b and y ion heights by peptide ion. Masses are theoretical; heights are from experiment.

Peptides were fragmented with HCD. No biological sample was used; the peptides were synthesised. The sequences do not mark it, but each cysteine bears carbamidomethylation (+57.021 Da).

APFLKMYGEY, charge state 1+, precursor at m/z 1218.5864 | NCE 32
• 316.166/1000 <b3>
• 688.385/920 <b6>
• 429.250/680 <b4>
• 851.448/520 <b7>
• 557.345/470 <b5>
• 790.344/390 <y6>
• 1037.512/240 <b9>
• 169.097/230 <b2>
• 903.428/180 <y7>
• 908.470/170 <b8>
• 1147.549/50 <y9>
• 531.209/40 <y4>
• 662.249/30 <y5>
• 1050.496/30 <y8>
• 311.124/20 <y2>

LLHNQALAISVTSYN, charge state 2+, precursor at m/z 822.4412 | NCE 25
• 974.578/1000 <b9>
• 861.494/530 <b8>
• 790.457/370 <b7>
• 296.124/340 <y2>
• 484.204/330 <y4>
• 631.367/280 <b12²⁺>
• 531.309/240 <b10²⁺>
• 1061.610/230 <b10>
• 670.304/170 <y6>
• 677.373/170 <b6>
• 383.156/160 <y3>
• 487.793/150 <b9²⁺>
• 1160.679/150 <b11>
• 1261.726/150 <b12>
• 431.251/80 <b8²⁺>
• 133.061/70 <y1>
• 580.843/70 <b11²⁺>
• 583.272/60 <y5>
• 606.336/60 <b5>
• 1348.758/60 <b13>
• 783.388/50 <y7>
• 364.234/40 <b3>
• 674.883/40 <b13²⁺>
• 756.414/30 <b14²⁺>
• 854.425/30 <y8>
• 478.277/20 <b4>

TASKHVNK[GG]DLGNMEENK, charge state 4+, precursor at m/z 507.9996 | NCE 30
• 519.241/1000 <y4>
• 650.281/690 <y5>
• 690.355/510 <b12²⁺>
• 633.333/440 <b11²⁺>
• 261.156/400 <y2>
• 390.198/370 <y3>
• 821.346/350 <y7>
• 173.092/300 <b2>
• 604.823/260 <b10²⁺>
• 624.346/230 <b6>
• 548.281/210 <b9²⁺>
• 619.635/210 <y15³⁺>
• 764.324/210 <y6>
• 147.113/180 <y1>
• 325.644/180 <y5²⁺>
• 525.278/170 <b5>
• 643.315/170 <y16³⁺>
• 504.253/130 <b13³⁺>
• 388.219/90 <b4>
• 755.875/80 <b13²⁺>
• 460.572/70 <b12³⁺>
• 703.322/70 <y11²⁺>
• 646.301/60 <y10²⁺>
• 738.389/60 <b7>
• 934.430/60 <y8>
• 490.767/50 <b8²⁺>
• 1049.457/50 <y9>
• 820.396/40 <b14²⁺>
• 260.124/30 <b3>
• 369.698/30 <b7²⁺>
• 382.666/30 <y6²⁺>
• 263.143/20 <b5²⁺>
• 422.558/20 <b11³⁺>

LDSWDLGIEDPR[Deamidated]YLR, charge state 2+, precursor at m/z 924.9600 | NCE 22
• 949.474/1000 <y7>
• 1119.579/970 <y9>
• 705.404/580 <y5>
• 730.341/420 <b6>
• 617.257/410 <b5>
• 900.446/390 <b8>
• 820.431/350 <y6>
• 1232.663/270 <y10>
• 787.362/240 <b7>
• 1062.558/230 <y8>
• 1144.516/230 <b10>
• 1347.690/200 <y11>
• 1029.489/180 <b9>
• 175.119/140 <y1>
• 767.388/140 <y12²⁺>
• 451.266/130 <y3>
• 288.203/110 <y2>
• 316.150/70 <b3>
• 810.904/70 <y13²⁺>
• 502.230/40 <b4>

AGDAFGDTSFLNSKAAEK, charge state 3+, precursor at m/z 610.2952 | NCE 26
• 684.344/1000 <y13²⁺>
• 757.878/930 <y14²⁺>
• 244.093/390 <b3>
• 793.396/280 <y15²⁺>
• 850.910/220 <y16²⁺>
• 315.130/180 <b4>
• 879.421/170 <y17²⁺>
• 598.320/150 <y11²⁺>
• 655.833/110 <y12²⁺>
• 129.066/100 <b2>
• 462.198/90 <b5>
• 747.400/80 <y7>
• 860.484/70 <y8>
• 547.796/50 <y10²⁺>
• 1007.552/50 <y9>
• 147.113/40 <y1>
• 418.230/30 <y4>
• 504.280/30 <y9²⁺>
• 633.357/30 <y6>
• 1094.584/30 <y10>
• 276.155/20 <y2>
• 347.193/20 <y3>
• 841.886/20 <b17²⁺>
• 546.325/10 <y5>
• 1195.632/10 <y11>
• 1367.680/10 <y13>

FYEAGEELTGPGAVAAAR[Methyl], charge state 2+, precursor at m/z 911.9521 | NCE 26
• 783.447/1000 <y9>
• 884.495/960 <y10>
• 726.426/530 <y8>
• 997.579/430 <y11>
• 1126.621/340 <y12>
• 1312.686/300 <y14>
• 311.139/190 <b2>
• 440.182/180 <b3>
• 826.325/170 <b7>
• 939.409/160 <b8>
• 1383.723/140 <y15>
• 402.246/130 <y4>
• 1040.457/130 <b9>
• 697.283/120 <b6>
• 1255.664/110 <y13>
• 501.314/90 <y5>
• 511.219/90 <b4>
• 756.886/90 <y16²⁺>
• 692.365/70 <y15²⁺>
• 1097.479/60 <b10>
• 189.135/50 <y1>
• 331.209/50 <y3>
• 568.240/50 <b5>
• 260.172/40 <y2>
• 1512.765/40 <y16>
• 572.352/30 <y6>
• 1322.590/30 <b13>
• 629.373/20 <y7>
• 838.418/10 <y17²⁺>
• 1251.553/10 <b12>
• 1421.658/10 <b14>

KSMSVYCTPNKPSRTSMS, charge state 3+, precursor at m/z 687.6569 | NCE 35
• 765.356/1000 <y7>
• 1104.547/374 <y10>
• 966.934/252 <y17²⁺>
• 764.848/162 <y13²⁺>
• 857.898/121 <y15²⁺>
• 923.418/121 <y16²⁺>
• 552.777/111 <y10²⁺>
• 504.251/101 <y9²⁺>
• 533.275/101 <b5>
• 814.382/101 <y14²⁺>
• 893.451/91 <y8>
• 957.417/91 <b8>
• 1007.494/91 <y9>
• 106.050/81 <y1>
• 683.316/81 <y12²⁺>
• 696.339/81 <b6>
• 603.301/61 <y11²⁺>
• 668.303/61 <y6>
• 1205.594/61 <y11>
• 216.134/50 <b2>
• 383.182/50 <y7²⁺>
• 447.229/40 <y8²⁺>
• 347.175/30 <b3>
• 581.271/30 <y5>
• 697.334/30 <b12²⁺>
• 856.369/30 <b7>
• 1168.513/30 <b10>
• 1365.625/30 <y12>
• 434.207/20 <b4>
• 237.090/10 <y2>
• 348.673/10 <b6²⁺>

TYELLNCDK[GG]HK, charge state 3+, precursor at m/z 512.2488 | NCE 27
• 635.814/1000 <y9²⁺>
• 571.293/340 <y8²⁺>
• 514.751/250 <y7²⁺>
• 265.118/220 <b2>
• 717.346/210 <y10²⁺>
• 915.410/150 <y6>
• 458.209/110 <y6²⁺>
• 801.367/80 <y5>
• 1028.494/70 <y7>
• 394.161/60 <b3>
• 147.113/40 <y1>
• 526.310/40 <y3>
• 641.337/40 <y4>
• 284.172/30 <y2>
• 401.187/20 <y5²⁺>
• 507.245/10 <b4>
• 1141.578/10 <y8>

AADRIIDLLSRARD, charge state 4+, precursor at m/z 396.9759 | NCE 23
• 505.286/1000 <y13³⁺>
• 481.607/820 <y12³⁺>
• 473.259/320 <y8²⁺>
• 415.746/160 <y7²⁺>
• 527.294/80 <b5>
• 443.265/70 <y11³⁺>
• 529.801/70 <y9²⁺>
• 143.081/50 <b2>
• 359.204/30 <y6²⁺>
• 414.210/20 <b4>
• 264.150/10 <b5²⁺>

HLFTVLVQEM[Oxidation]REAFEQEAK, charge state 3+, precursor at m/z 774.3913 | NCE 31
• 251.150/1000 <b2>
• 1036.012/290 <y17²⁺>
• 147.113/270 <y1>
• 218.150/270 <y2>
• 398.219/110 <b3>
• 1092.554/110 <y18²⁺>
• 347.193/90 <y3>
• 862.420/90 <y14²⁺>
• 962.478/90 <y16²⁺>
• 598.335/80 <b5>
• 923.961/70 <b15²⁺>
• 604.294/60 <y5>
• 756.343/60 <y12²⁺>
• 822.399/60 <y7>
• 711.419/50 <b6>
• 805.878/50 <y13²⁺>
• 859.440/50 <b14²⁺>
• 987.991/50 <b16²⁺>
• 475.251/40 <y4>
• 499.266/40 <b4>
• 751.362/40 <y6>
• 785.906/40 <b13²⁺>
• 1052.512/40 <b17²⁺>
• 810.487/30 <b7>
• 1107.543/30 <y9>